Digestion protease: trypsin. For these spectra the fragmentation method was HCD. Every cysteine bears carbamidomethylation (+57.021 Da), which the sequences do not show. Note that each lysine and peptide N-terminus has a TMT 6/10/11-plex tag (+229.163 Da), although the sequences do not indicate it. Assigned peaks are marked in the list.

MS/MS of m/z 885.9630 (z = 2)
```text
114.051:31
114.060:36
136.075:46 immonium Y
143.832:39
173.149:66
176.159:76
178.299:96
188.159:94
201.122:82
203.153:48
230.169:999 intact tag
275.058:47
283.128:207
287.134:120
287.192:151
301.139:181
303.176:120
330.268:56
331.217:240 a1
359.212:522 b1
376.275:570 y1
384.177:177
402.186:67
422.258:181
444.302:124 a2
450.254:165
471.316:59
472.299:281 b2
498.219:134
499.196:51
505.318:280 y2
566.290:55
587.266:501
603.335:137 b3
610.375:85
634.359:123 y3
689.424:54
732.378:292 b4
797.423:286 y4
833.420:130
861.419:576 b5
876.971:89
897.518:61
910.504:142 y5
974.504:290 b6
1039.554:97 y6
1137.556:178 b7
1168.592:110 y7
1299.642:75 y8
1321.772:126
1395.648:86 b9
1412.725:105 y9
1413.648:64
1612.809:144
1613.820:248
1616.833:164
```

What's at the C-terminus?
It is lysine (K).

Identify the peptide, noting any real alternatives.
ELMEELYEEK
Posterior probability: 99%

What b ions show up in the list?
b1, b2, b3, b4, b5, b6, b7 and b9.